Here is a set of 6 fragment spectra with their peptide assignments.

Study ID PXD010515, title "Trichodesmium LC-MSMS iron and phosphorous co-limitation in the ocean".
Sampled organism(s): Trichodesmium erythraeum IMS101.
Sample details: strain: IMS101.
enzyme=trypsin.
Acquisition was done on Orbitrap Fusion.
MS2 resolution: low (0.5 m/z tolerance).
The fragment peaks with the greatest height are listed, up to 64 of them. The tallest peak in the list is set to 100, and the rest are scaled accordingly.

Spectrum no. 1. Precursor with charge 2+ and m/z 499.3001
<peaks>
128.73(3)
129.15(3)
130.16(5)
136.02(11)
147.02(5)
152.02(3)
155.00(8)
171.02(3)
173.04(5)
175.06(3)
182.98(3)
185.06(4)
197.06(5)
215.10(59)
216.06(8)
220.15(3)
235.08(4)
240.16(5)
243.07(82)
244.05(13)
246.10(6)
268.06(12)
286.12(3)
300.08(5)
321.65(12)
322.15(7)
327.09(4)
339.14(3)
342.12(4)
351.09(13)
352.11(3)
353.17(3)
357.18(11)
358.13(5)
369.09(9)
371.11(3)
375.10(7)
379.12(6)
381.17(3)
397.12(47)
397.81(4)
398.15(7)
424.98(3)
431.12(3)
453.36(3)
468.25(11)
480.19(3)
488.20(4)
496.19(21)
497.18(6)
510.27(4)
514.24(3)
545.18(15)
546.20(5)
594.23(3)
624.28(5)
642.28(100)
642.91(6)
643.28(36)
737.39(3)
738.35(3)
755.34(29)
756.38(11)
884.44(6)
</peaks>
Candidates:
1. LEIPGLEVK | 99%
Calculated mass: 996.5855 Da
Precursor error: +0.1 ppm
Intensity explained: 54%
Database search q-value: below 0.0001
Fragment ions:
<peaks>
128.73(3) (?)
129.15(3) (?)
130.16(5) (?)
136.02(11) (?)
147.02(5) (y1)
152.02(3) (?)
155.00(8) (?)
171.02(3) (?)
173.04(5) (?)
175.06(3) (?)
182.98(3) (?)
185.06(4) (?)
197.06(5) (?)
215.10(59) (a2)
216.06(8) (?)
220.15(3) (?)
235.08(4) (?)
240.16(5) (?)
243.07(82) (b2)
244.05(13) (?)
246.10(6) (y2)
268.06(12) (?)
286.12(3) (?)
300.08(5) (?)
321.65(12) (y6²⁺)
322.15(7) (?)
327.09(4) (?)
339.14(3) (?)
342.12(4) (?)
351.09(13) (?)
352.11(3) (?)
353.17(3) (?)
357.18(11) (y3-H2O)
358.13(5) (?)
369.09(9) (y7-H2O²⁺)
371.11(3) (?)
375.10(7) (y3)
379.12(6) (?)
381.17(3) (?)
397.12(47) (?)
397.81(4) (?)
398.15(7) (?)
424.98(3) (?)
431.12(3) (?)
453.36(3) (?)
468.25(11) (?)
480.19(3) (?)
488.20(4) (y4)
496.19(21) (?)
497.18(6) (?)
510.27(4) (b5)
514.24(3) (?)
545.18(15) (y5)
546.20(5) (y5 isotope)
594.23(3) (?)
624.28(5) (y6-H2O)
642.28(100) (y6)
642.91(6) (?)
643.28(36) (?)
737.39(3) (y7-H2O)
738.35(3) (?)
755.34(29) (y7)
756.38(11) (y7 isotope)
884.44(6) (y8)
</peaks>

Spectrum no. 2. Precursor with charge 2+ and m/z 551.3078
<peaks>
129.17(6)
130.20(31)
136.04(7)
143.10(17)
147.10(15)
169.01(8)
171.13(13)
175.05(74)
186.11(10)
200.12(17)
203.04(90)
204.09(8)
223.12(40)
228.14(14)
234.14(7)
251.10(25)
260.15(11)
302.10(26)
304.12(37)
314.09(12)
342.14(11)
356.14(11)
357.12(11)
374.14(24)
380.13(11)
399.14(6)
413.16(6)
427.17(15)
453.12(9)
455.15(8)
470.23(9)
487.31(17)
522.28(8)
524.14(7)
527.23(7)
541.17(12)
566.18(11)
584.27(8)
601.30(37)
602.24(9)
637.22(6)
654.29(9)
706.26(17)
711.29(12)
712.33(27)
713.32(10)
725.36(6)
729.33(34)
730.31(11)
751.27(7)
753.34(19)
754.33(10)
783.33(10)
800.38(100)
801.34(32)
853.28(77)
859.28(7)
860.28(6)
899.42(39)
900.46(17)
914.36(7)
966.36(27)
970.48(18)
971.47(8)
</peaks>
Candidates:
1. MAVAQNLNIK | 99%
Calculated mass: 1100.6012 Da
Precursor error: -0.2 ppm
Intensity explained: 55%
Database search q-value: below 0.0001
Fragment ions:
<peaks>
129.17(6) (y1-H2O)
130.20(31) (?)
136.04(7) (?)
143.10(17) (?)
147.10(15) (y1)
169.01(8) (?)
171.13(13) (?)
175.05(74) (a2)
186.11(10) (?)
200.12(17) (?)
203.04(90) (b2)
204.09(8) (?)
223.12(40) (?)
228.14(14) (?)
234.14(7) (?)
251.10(25) (?)
260.15(11) (y2)
302.10(26) (b3)
304.12(37) (?)
314.09(12) (?)
342.14(11) (?)
356.14(11) (y3-H2O or b4-NH3)
357.12(11) (y3-NH3)
374.14(24) (y3)
380.13(11) (?)
399.14(6) (?)
413.16(6) (?)
427.17(15) (?)
453.12(9) (?)
455.15(8) (?)
470.23(9) (y4-NH3)
487.31(17) (y4)
522.28(8) (?)
524.14(7) (?)
527.23(7) (?)
541.17(12) (?)
566.18(11) (?)
584.27(8) (y5-NH3)
601.30(37) (y5)
602.24(9) (y5 isotope)
637.22(6) (?)
654.29(9) (?)
706.26(17) (?)
711.29(12) (b7-NH3)
712.33(27) (y6-NH3)
713.32(10) (y6-NH3 isotope)
725.36(6) (?)
729.33(34) (y6)
730.31(11) (y6 isotope)
751.27(7) (?)
753.34(19) (?)
754.33(10) (?)
783.33(10) (y7-NH3)
800.38(100) (y7)
801.34(32) (y7 isotope)
853.28(77) (?)
859.28(7) (?)
860.28(6) (?)
899.42(39) (y8)
900.46(17) (y8 isotope)
914.36(7) (?)
966.36(27) (?)
970.48(18) (y9)
971.47(8) (y9 isotope)
</peaks>

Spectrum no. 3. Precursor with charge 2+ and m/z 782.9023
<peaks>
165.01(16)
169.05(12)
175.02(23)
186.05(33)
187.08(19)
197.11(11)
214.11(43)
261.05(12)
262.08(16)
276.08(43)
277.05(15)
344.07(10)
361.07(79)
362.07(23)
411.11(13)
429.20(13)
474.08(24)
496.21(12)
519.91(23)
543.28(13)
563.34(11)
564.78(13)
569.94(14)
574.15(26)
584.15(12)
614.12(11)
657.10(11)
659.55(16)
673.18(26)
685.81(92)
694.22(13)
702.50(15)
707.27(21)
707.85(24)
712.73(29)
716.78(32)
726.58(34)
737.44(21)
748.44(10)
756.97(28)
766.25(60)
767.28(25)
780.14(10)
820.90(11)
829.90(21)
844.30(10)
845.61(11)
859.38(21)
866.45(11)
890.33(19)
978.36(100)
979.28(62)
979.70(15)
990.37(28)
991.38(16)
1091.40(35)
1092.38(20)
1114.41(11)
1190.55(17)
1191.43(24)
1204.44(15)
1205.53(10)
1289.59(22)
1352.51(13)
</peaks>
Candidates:
1. FQVSITSLDNLGDR | 90%
Calculated mass: 1563.7893 Da
Precursor error: +0.5 ppm
Intensity explained: 12%
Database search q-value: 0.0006
Fragment ions:
<peaks>
165.01(16) (?)
169.05(12) (?)
175.02(23) (y1)
186.05(33) (?)
187.08(19) (?)
197.11(11) (?)
214.11(43) (?)
261.05(12) (?)
262.08(16) (?)
276.08(43) (b2)
277.05(15) (?)
344.07(10) (?)
361.07(79) (?)
362.07(23) (?)
411.11(13) (?)
429.20(13) (?)
474.08(24) (?)
496.21(12) (?)
519.91(23) (?)
543.28(13) (?)
563.34(11) (?)
564.78(13) (?)
569.94(14) (?)
574.15(26) (y5)
584.15(12) (?)
614.12(11) (?)
657.10(11) (?)
659.55(16) (?)
673.18(26) (?)
685.81(92) (?)
694.22(13) (?)
702.50(15) (?)
707.27(21) (?)
707.85(24) (?)
712.73(29) (?)
716.78(32) (?)
726.58(34) (?)
737.44(21) (?)
748.44(10) (?)
756.97(28) (?)
766.25(60) (?)
767.28(25) (?)
780.14(10) (?)
820.90(11) (?)
829.90(21) (?)
844.30(10) (?)
845.61(11) (?)
859.38(21) (b8-NH3)
866.45(11) (?)
890.33(19) (?)
978.36(100) (?)
979.28(62) (?)
979.70(15) (?)
990.37(28) (y9)
991.38(16) (?)
1091.40(35) (?)
1092.38(20) (?)
1114.41(11) (?)
1190.55(17) (y11)
1191.43(24) (?)
1204.44(15) (?)
1205.53(10) (?)
1289.59(22) (y12)
1352.51(13) (?)
</peaks>

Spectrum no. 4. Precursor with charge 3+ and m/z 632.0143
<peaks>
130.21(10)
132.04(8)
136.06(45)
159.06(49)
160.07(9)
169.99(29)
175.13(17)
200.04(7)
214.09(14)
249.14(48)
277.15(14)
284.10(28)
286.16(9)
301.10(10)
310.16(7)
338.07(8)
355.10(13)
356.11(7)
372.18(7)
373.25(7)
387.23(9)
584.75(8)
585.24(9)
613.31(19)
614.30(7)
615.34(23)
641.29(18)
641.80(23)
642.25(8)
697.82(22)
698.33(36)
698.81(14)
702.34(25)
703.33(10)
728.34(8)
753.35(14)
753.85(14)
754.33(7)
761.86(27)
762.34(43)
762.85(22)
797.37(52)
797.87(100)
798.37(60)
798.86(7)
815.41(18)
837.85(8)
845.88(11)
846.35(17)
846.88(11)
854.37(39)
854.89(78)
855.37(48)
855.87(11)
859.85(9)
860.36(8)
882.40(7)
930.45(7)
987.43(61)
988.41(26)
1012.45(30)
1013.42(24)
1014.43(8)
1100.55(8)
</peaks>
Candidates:
1. WNAQILRPSNTPEIVR | 99%
Calculated mass: 1893.0221 Da
Precursor error: -0.5 ppm
Intensity explained: 37%
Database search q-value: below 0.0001
Fragment ions:
<peaks>
130.21(10) (?)
132.04(8) (?)
136.06(45) (?)
159.06(49) (imm. W)
160.07(9) (?)
169.99(29) (?)
175.13(17) (y1)
200.04(7) (?)
214.09(14) (?)
249.14(48) (?)
277.15(14) (?)
284.10(28) (b2-NH3)
286.16(9) (?)
301.10(10) (b2)
310.16(7) (?)
338.07(8) (?)
355.10(13) (b3-NH3)
356.11(7) (?)
372.18(7) (b3)
373.25(7) (?)
387.23(9) (y3)
584.75(8) (y10²⁺)
585.24(9) (?)
613.31(19) (y5 or b5)
614.30(7) (?)
615.34(23) (?)
641.29(18) (b11²⁺ or y11²⁺)
641.80(23) (?)
642.25(8) (?)
697.82(22) (?)
698.33(36) (y12²⁺)
698.81(14) (?)
702.34(25) (?)
703.33(10) (?)
728.34(8) (?)
753.35(14) (?)
753.85(14) (?)
754.33(7) (?)
761.86(27) (?)
762.34(43) (y13²⁺)
762.85(22) (?)
797.37(52) (?)
797.87(100) (y14²⁺)
798.37(60) (?)
798.86(7) (?)
815.41(18) (?)
837.85(8) (?)
845.88(11) (?)
846.35(17) (?)
846.88(11) (?)
854.37(39) (?)
854.89(78) (y15²⁺)
855.37(48) (?)
855.87(11) (?)
859.85(9) (?)
860.36(8) (b15²⁺)
882.40(7) (b7)
930.45(7) (?)
987.43(61) (?)
988.41(26) (?)
1012.45(30) (y9)
1013.42(24) (y9 isotope)
1014.43(8) (?)
1100.55(8) (?)
</peaks>

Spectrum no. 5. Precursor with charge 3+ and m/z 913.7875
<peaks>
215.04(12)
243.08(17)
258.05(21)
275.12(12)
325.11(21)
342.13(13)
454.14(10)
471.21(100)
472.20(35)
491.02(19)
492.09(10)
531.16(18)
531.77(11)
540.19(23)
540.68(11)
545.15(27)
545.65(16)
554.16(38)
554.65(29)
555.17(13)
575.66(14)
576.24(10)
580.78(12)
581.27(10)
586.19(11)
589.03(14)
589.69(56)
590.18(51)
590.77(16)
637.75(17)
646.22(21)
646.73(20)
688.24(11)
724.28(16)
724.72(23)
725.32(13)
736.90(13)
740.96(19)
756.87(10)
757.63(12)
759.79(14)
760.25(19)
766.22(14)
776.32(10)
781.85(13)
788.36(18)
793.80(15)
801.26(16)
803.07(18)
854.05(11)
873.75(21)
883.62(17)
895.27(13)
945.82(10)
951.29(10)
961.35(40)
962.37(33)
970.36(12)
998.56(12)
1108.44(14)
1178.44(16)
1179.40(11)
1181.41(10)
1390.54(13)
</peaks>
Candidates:
1. ELVAYHEAGHALVGALM(ox)PDYDPVQK | 99%
Calculated mass: 2738.3374 Da
Precursor error: +1.2 ppm
Intensity explained: 43%
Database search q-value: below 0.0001
Fragment ions:
<peaks>
215.04(12) (a2)
243.08(17) (b2)
258.05(21) (y2-NH3)
275.12(12) (y2)
325.11(21) (?)
342.13(13) (b3)
454.14(10) (y4-NH3)
471.21(100) (y4)
472.20(35) (y4 isotope)
491.02(19) (?)
492.09(10) (?)
531.16(18) (?)
531.77(11) (?)
540.19(23) (?)
540.68(11) (?)
545.15(27) (?)
545.65(16) (?)
554.16(38) (b10²⁺)
554.65(29) (?)
555.17(13) (?)
575.66(14) (?)
576.24(10) (b5)
580.78(12) (?)
581.27(10) (?)
586.19(11) (y5)
589.03(14) (?)
589.69(56) (b11²⁺)
590.18(51) (?)
590.77(16) (?)
637.75(17) (?)
646.22(21) (b12²⁺)
646.73(20) (?)
688.24(11) (?)
724.28(16) (b14²⁺)
724.72(23) (?)
725.32(13) (?)
736.90(13) (?)
740.96(19) (?)
756.87(10) (?)
757.63(12) (?)
759.79(14) (?)
760.25(19) (b15²⁺)
766.22(14) (?)
776.32(10) (?)
781.85(13) (y14²⁺)
788.36(18) (?)
793.80(15) (?)
801.26(16) (?)
803.07(18) (?)
854.05(11) (?)
873.75(21) (?)
883.62(17) (?)
895.27(13) (b8-H2O)
945.82(10) (?)
951.29(10) (?)
961.35(40) (y8)
962.37(33) (?)
970.36(12) (b9)
998.56(12) (?)
1108.44(14) (y9)
1178.44(16) (b11)
1179.40(11) (b11 isotope)
1181.41(10) (?)
1390.54(13) (b13)
</peaks>

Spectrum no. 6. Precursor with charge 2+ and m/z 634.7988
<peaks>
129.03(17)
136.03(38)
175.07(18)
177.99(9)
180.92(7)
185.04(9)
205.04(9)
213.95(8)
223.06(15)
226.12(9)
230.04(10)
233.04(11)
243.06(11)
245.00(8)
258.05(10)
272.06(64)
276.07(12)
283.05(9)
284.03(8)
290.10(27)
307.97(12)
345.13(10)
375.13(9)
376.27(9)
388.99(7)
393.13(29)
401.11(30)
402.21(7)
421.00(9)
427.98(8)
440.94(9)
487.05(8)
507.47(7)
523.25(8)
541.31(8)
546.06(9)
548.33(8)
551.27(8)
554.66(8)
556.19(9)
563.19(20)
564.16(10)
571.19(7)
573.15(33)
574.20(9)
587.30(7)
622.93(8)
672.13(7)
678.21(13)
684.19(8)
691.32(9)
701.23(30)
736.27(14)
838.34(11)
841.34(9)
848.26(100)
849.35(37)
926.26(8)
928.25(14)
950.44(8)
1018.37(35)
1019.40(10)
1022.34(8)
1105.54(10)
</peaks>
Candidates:
1. YSGIFQGDEPR | 99%
Calculated mass: 1267.5833 Da
Precursor error: -0.2 ppm
Intensity explained: 55%
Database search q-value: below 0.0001
Fragment ions:
<peaks>
129.03(17) (?)
136.03(38) (?)
175.07(18) (y1)
177.99(9) (?)
180.92(7) (?)
185.04(9) (?)
205.04(9) (?)
213.95(8) (?)
223.06(15) (a2)
226.12(9) (?)
230.04(10) (?)
233.04(11) (b2-H2O)
243.06(11) (?)
245.00(8) (?)
258.05(10) (?)
272.06(64) (y2)
276.07(12) (?)
283.05(9) (?)
284.03(8) (?)
290.10(27) (b3-H2O)
307.97(12) (b3)
345.13(10) (?)
375.13(9) (?)
376.27(9) (?)
388.99(7) (?)
393.13(29) (a4)
401.11(30) (y3)
402.21(7) (y3 isotope)
421.00(9) (b4)
427.98(8) (?)
440.94(9) (?)
487.05(8) (?)
507.47(7) (?)
523.25(8) (?)
541.31(8) (?)
546.06(9) (?)
548.33(8) (?)
551.27(8) (?)
554.66(8) (?)
556.19(9) (?)
563.19(20) (?)
564.16(10) (?)
571.19(7) (?)
573.15(33) (y5)
574.20(9) (y5 isotope)
587.30(7) (?)
622.93(8) (?)
672.13(7) (?)
678.21(13) (b6-H2O)
684.19(8) (y6-NH3)
691.32(9) (?)
701.23(30) (y6)
736.27(14) (b7-NH3)
838.34(11) (?)
841.34(9) (?)
848.26(100) (y7)
849.35(37) (y7 isotope)
926.26(8) (?)
928.25(14) (?)
950.44(8) (?)
1018.37(35) (y9)
1019.40(10) (y9 isotope)
1022.34(8) (?)
1105.54(10) (y10)
</peaks>